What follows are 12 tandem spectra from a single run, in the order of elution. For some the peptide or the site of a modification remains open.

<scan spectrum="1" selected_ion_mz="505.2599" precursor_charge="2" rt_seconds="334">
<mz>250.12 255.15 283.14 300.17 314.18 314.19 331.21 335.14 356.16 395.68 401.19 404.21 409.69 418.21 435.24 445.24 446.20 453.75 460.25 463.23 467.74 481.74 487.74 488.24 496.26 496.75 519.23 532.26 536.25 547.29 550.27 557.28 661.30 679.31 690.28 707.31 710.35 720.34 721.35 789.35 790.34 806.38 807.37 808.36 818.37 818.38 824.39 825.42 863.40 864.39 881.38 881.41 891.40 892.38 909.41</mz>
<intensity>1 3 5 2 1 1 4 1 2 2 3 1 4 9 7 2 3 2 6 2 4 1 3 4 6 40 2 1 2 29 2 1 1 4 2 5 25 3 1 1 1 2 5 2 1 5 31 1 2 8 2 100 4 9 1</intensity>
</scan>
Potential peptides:
- KGNYSERVG, probability 0.99
Explained intensity: 84%
Fragment ions: 881.41 -> y8, 496.75 -> p-17^2, 824.39 -> y7, 547.29 -> y5, 710.35 -> y6, 418.21 -> b7^2, 864.39 -> y8-17, 435.24 -> a4, 496.26 -> p-18^2, 460.25 -> y4, 818.38 -> b7-17, 807.37 -> y7-17, 283.14 -> b3-17, 467.74 -> b8^2, 409.69 -> b7-17^2, 679.31 -> b6, 331.21 -> y3, 446.20 -> b4-17, 300.17 -> b3, 463.23 -> b4, 863.40 -> y8-18, 550.27 -> b5, 536.25 -> int(YSER), 806.38 -> y7-18, 335.14 -> int(GNY), 661.30 -> b6-18, 314.18 -> y3-17, 532.26 -> b5-18

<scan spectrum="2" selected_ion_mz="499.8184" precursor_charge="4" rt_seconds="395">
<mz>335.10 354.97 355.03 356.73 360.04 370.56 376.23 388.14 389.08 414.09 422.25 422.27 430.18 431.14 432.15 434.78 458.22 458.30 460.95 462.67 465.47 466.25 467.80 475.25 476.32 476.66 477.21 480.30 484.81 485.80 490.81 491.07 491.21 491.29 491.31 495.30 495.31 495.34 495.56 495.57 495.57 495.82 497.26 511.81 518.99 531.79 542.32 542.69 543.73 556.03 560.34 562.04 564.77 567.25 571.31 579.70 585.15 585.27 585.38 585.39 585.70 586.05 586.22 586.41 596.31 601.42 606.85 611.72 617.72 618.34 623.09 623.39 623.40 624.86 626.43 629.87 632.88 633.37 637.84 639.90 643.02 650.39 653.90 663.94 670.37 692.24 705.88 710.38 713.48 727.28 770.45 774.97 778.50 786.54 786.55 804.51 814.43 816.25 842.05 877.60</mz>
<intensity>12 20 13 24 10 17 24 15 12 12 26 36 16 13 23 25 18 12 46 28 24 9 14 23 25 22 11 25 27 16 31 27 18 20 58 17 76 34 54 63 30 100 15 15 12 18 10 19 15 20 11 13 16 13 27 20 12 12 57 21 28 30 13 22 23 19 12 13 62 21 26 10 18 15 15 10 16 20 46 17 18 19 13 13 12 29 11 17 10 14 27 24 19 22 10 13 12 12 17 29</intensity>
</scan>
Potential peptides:
- ELAKEVRKEKALGIRKK, probability 0.90
Explained intensity: 24%
Taxon: Mus musculus
Fragment ions: 495.82 -> p-18^4 M+2, 495.31 -> p-18^4, 495.57 -> p-18^4 M+1, 585.38 -> y15^3, 495.56 -> p-17^4, 571.31 -> b5, 774.97 -> b14-17^2, 633.37 -> b11-17^2, 601.42 -> y5, 842.05 -> y14^2, 632.88 -> b11-18^2, 663.94 -> y11^2, 670.37 -> b6, 518.99 -> y13^3, 542.32 -> b9^2, 713.48 -> y12^2

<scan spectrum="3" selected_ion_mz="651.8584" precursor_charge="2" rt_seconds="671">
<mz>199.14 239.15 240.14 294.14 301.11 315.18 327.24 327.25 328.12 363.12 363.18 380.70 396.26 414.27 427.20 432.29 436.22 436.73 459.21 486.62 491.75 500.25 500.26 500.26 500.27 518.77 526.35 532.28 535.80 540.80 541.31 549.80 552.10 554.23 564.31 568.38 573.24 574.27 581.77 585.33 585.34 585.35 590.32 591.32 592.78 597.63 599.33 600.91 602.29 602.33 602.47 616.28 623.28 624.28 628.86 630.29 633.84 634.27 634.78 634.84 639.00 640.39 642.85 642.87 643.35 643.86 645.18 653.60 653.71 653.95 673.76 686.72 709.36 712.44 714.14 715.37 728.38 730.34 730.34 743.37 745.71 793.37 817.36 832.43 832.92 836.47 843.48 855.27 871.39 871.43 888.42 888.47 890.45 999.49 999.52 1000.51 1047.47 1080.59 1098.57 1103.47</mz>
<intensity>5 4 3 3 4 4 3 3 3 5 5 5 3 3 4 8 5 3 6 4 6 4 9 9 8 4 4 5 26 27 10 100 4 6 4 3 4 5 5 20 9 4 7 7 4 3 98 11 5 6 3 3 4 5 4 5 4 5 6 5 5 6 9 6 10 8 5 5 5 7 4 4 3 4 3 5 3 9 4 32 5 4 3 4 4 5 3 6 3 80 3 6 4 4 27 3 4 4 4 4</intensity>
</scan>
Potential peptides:
- ARSEEGLQKVVS, probability 0.99
Explained intensity: 53%
Taxon: Mus musculus
Fragment ions: 549.80 -> b10^2, 599.33 -> b11^2, 871.43 -> b8, 743.37 -> b7, 540.80 -> b10-18^2, 999.52 -> b9, 643.35 -> p-17^2, 642.85 -> p-18^2, 500.26 -> b9^2, 432.29 -> y4, 590.32 -> b11-18^2, 491.75 -> b9-17^2, 436.22 -> b8^2, 363.18 -> b7-18^2, 199.14 -> int(VV), 630.29 -> b6, 602.29 -> a6, 712.44 -> y7-18, 427.20 -> b4-17, 1080.59 -> b10-18, 315.18 -> b3, 414.27 -> y4-18, 327.24 -> int(KVV)

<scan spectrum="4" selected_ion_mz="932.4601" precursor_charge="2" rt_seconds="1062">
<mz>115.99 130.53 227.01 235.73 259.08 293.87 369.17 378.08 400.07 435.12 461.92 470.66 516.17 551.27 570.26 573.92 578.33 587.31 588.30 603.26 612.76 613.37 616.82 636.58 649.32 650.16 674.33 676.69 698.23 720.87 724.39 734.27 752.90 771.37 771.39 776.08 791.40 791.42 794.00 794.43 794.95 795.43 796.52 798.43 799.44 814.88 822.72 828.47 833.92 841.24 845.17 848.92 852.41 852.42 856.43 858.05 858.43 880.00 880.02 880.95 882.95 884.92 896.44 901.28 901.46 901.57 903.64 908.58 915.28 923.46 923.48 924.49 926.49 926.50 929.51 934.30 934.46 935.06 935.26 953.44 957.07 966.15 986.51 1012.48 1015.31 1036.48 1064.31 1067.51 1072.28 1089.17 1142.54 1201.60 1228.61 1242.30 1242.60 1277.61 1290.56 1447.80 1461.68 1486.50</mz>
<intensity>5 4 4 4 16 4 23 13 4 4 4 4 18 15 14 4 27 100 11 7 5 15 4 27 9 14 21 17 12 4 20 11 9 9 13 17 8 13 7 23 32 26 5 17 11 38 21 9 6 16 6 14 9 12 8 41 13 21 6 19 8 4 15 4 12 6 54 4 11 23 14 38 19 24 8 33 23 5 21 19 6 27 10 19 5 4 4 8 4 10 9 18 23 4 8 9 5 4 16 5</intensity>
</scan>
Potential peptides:
- VHQSVATEGPSPSPSPSLS, probability 0.90
Explained intensity: 20%
Taxon: Mus musculus
Fragment ions: 587.31 -> y6, 814.88 -> b17-17^2, 923.46 -> p-18^2, 674.33 -> y7, 1012.48 -> y11, 1461.68 -> b15, 858.43 -> y9, 771.39 -> y8, 852.42 -> b8, 771.37 -> b16-17^2, 1277.61 -> b13, 1242.60 -> y13

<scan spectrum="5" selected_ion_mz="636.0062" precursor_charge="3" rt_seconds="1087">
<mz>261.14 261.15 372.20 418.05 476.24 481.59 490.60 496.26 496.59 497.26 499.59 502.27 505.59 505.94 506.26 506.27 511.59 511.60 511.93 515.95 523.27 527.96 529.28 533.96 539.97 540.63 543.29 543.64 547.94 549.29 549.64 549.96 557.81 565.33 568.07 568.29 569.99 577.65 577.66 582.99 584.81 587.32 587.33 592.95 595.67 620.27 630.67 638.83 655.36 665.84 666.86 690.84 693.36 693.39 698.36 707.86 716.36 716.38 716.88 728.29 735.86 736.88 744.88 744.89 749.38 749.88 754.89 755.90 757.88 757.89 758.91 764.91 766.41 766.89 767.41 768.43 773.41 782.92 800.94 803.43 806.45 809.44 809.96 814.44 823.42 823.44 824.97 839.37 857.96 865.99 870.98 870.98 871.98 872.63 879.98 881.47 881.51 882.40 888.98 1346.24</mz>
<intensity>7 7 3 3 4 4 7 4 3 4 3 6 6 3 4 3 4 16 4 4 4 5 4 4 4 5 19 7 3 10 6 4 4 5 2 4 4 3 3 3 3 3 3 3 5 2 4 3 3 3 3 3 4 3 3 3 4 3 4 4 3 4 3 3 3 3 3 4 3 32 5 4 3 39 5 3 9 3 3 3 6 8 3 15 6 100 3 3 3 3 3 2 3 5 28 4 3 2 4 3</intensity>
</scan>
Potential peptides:
- GWKVTRKDGSASGTTLLE, probability 0.90
Explained intensity: 44%
Taxon: Mus musculus
Fragment ions: 823.44 -> b16^2, 766.89 -> b15^2, 757.89 -> b15-18^2, 879.98 -> b17^2, 814.44 -> b16-18^2, 549.29 -> b10-18^2, 773.41 -> y8-18, 261.14 -> y2, 758.91 -> y15-18^2, 716.88 -> b14^2 M+1, 665.84 -> b13^2, 707.86 -> b14-17^2, 584.81 -> b11-18^2, 716.38 -> b14^2, 506.27 -> b9-17^2, 372.20 -> b3, 870.98 -> b17-18^2

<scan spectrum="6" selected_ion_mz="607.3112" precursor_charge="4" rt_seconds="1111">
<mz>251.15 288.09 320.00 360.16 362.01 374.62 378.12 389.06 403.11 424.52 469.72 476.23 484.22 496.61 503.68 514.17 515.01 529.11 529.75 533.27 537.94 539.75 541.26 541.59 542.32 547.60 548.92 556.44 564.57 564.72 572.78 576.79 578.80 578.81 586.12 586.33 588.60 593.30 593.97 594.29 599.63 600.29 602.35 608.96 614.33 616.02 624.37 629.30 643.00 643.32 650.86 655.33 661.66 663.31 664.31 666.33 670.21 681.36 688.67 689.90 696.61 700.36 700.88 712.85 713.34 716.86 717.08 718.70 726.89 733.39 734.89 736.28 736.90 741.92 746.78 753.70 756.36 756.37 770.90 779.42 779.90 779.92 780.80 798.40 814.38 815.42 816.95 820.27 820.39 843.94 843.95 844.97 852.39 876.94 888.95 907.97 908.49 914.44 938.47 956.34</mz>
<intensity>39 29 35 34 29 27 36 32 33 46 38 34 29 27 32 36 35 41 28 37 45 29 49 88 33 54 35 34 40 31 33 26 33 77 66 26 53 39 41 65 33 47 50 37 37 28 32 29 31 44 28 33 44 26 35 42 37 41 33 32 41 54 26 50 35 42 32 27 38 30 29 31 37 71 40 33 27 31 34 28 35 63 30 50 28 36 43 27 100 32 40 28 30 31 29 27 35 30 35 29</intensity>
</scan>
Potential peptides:
- AGEGLGQQGASATAAPETREHLFK, probability 0.60
Fragment ions: 578.81 -> y9^2, 700.36 -> y12^2, 726.89 -> y13-18^2, 614.33 -> y10^2, 770.90 -> y14-17^2, 852.39 -> b10-17

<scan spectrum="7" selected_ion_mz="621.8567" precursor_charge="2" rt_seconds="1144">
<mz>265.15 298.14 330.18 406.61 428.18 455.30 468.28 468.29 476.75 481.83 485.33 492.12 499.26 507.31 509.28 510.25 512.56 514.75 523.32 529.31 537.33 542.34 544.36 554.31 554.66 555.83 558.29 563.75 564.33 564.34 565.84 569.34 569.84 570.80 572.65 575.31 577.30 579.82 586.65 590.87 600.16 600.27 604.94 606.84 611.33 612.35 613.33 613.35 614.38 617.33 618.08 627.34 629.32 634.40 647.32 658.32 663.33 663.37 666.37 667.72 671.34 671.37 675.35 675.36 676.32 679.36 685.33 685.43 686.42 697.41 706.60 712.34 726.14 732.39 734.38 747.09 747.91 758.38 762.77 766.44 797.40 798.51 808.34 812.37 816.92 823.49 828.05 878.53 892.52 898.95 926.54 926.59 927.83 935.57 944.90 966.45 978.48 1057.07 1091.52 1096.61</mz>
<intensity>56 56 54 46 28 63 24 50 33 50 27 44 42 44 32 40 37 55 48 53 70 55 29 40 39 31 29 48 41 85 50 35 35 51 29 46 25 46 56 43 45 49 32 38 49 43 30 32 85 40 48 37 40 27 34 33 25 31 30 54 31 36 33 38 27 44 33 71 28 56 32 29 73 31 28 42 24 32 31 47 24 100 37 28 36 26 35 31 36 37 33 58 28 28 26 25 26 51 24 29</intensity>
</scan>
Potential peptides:
- DNSKLAPALSVK, probability 0.99
Explained intensity: 17%
Taxon: Mus musculus
Fragment ions: 798.51 -> y8, 564.34 -> y11^2, 614.38 -> y6, 685.43 -> y7, 455.30 -> y9-17^2, 926.59 -> y9, 629.32 -> b6, 613.35 -> p-17^2, 555.83 -> y11-17^2, 558.29 -> b5, 1096.61 -> b11, 428.18 -> b4-17, 797.40 -> b8

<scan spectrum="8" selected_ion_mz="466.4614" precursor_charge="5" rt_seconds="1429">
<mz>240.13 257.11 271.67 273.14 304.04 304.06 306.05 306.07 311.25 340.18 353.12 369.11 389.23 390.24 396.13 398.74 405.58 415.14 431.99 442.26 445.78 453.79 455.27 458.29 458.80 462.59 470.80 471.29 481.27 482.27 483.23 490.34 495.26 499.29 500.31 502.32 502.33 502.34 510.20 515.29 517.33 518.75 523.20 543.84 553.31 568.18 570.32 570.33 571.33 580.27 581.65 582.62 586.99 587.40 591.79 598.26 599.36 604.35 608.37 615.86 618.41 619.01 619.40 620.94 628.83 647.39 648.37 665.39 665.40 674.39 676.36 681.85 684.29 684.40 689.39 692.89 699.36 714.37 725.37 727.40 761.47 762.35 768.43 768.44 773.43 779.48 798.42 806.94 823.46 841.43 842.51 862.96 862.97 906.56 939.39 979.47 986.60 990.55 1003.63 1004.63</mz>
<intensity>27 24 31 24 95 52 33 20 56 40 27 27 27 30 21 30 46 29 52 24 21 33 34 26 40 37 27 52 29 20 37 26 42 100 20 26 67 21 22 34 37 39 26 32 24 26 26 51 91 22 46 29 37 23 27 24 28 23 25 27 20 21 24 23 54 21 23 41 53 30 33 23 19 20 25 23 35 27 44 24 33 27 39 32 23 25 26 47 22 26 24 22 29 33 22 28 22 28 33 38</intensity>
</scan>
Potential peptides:
- AGLKEAPENWQTPKIYLKNK, probability 0.90
Explained intensity: 21%
Taxon: Mus musculus
Fragment ions: 499.29 -> b5, 502.33 -> y4, 665.40 -> y5, 471.29 -> a5, 570.33 -> b6, 1004.63 -> y8 M+1, 586.99 -> y14^3, 453.79 -> y7^2, 906.56 -> y7, 1003.63 -> y8, 543.84 -> y9-18^2, 481.27 -> b5-18, 502.32 -> y8^2, 608.37 -> y10-17^2, 553.31 -> b6-17, 648.37 -> y5-17, 986.60 -> y8-17, 482.27 -> b5-17

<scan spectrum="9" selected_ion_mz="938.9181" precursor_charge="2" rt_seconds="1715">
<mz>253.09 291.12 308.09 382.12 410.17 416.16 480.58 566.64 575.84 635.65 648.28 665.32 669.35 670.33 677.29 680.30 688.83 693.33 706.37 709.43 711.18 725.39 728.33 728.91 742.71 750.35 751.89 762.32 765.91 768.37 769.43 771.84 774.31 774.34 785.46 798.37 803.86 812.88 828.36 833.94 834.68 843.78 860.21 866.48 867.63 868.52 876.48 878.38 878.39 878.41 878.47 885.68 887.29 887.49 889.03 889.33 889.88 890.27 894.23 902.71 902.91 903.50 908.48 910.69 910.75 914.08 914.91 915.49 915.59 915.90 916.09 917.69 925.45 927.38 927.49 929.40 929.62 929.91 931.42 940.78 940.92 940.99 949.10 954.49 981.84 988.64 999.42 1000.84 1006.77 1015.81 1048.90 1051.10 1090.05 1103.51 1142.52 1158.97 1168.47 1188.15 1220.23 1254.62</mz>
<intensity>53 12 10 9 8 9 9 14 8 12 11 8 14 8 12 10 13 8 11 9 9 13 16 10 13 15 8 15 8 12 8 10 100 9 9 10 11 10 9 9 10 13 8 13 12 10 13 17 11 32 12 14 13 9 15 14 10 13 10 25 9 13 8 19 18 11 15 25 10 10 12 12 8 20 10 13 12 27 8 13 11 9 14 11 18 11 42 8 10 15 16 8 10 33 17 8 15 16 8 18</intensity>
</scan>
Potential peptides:
- YTAPPYGQPQPGFGYSM[Oxidation], probability 0.90
Explained intensity: 23%
Fragment ions: 774.31 -> y7, 253.09 -> y2, 999.42 -> y9, 1103.51 -> b10, 878.41 -> b8, 929.91 -> p-18^2, 750.35 -> b7, 416.16 -> y3, 693.33 -> b6

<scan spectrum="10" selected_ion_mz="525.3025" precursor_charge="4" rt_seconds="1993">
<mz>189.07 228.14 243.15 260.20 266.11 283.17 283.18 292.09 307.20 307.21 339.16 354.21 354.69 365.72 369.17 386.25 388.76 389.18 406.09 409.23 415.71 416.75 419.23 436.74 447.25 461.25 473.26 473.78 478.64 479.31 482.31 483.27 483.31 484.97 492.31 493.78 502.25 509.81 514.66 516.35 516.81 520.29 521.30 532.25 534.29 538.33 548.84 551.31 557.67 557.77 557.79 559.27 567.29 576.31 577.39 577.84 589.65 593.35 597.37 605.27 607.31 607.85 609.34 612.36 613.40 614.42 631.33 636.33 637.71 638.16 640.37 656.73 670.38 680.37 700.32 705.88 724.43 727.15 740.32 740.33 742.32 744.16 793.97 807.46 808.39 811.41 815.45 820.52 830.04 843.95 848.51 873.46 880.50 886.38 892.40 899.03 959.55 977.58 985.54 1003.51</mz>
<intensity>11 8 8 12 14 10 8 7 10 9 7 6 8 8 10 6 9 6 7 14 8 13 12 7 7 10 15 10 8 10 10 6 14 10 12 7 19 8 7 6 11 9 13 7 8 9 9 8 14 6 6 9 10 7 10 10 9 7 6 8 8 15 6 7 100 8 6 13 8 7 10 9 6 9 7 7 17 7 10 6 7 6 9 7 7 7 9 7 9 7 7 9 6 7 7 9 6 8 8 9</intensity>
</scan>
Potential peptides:
- MGLAM[Oxidation]KLQNLQLQPGKAKL, probability 0.85
Explained intensity: 20%
Taxon: Mus musculus
Fragment ions: 613.40 -> y6, 502.25 -> b9^2, 724.43 -> y7-17, 260.20 -> y2, 189.07 -> b2, 307.20 -> y6^2, 1003.51 -> b9, 899.03 -> y16^2, 516.35 -> y5

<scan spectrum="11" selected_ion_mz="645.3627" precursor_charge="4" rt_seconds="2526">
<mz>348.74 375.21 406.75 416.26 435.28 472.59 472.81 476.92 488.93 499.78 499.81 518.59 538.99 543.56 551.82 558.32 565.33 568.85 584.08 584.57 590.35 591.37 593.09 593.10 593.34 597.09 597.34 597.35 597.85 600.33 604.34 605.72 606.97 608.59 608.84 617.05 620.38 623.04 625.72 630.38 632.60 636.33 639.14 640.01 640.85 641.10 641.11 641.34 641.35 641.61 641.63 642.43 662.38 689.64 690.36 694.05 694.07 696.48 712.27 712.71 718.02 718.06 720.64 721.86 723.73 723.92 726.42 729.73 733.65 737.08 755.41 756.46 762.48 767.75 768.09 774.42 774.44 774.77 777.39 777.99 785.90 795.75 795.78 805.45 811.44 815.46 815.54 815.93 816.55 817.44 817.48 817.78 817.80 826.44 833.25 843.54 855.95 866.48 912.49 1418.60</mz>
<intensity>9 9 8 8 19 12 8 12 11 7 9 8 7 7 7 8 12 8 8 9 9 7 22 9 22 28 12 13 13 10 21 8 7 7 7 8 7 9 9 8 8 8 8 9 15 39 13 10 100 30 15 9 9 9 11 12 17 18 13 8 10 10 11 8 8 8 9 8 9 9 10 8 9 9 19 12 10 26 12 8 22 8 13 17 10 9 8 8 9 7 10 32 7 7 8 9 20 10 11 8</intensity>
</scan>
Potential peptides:
- KEIEKKLEEEGEQFVKKIGGIF, probability 0.90
Explained intensity: 24%
Taxon: Mus musculus
Fragment ions: 641.35 -> p-17^4 M+1, 641.10 -> p-17^4, 641.61 -> p-17^4 M+2, 785.90 -> b13^2, 435.28 -> b7^2, 640.85 -> p-18^4, 777.39 -> b13-17^2, 774.42 -> y20^3, 762.48 -> y7, 756.46 -> b6, 568.85 -> y10^2, 721.86 -> b12^2, 817.44 -> y21^3

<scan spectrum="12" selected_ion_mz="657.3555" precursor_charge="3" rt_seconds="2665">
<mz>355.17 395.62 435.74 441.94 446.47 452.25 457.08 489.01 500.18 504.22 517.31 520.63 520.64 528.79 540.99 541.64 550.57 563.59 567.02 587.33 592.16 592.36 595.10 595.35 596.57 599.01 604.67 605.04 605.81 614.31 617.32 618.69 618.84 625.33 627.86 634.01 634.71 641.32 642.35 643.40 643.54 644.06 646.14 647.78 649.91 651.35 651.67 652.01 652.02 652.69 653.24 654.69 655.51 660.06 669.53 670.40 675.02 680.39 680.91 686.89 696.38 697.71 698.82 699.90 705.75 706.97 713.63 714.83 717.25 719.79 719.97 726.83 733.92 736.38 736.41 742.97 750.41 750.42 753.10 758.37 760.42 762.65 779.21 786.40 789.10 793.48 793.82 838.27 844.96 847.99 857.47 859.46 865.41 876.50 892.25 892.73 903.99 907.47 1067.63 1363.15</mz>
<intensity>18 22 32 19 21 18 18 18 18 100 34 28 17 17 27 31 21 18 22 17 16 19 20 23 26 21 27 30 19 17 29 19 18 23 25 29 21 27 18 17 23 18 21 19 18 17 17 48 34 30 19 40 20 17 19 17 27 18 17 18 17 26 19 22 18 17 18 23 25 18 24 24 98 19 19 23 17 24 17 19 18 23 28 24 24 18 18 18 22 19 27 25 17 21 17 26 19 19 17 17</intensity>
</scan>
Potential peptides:
- RTMDIPRSVLNFRFFA, probability 0.90
Explained intensity: 14%
Taxon: Mus musculus
Fragment ions: 504.22 -> b4, 733.92 -> y12^2, 435.74 -> b7^2, 907.47 -> y15^2, 642.35 -> b11^2, 651.67 -> p-17^3, 651.35 -> p-18^3, 528.79 -> b9^2

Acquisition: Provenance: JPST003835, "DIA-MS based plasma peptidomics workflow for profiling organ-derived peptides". Source species: Mus musculus. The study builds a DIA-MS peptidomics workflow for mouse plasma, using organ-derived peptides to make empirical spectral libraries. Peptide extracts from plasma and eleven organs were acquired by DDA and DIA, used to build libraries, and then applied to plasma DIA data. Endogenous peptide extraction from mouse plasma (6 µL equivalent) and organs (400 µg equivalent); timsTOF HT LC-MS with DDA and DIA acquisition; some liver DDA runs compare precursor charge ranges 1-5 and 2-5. Sample conditions: material: liver; extract: endogenous peptide extract. A protease was not used on the sample before the peptides were measured. Instrument used: timsTOF HT.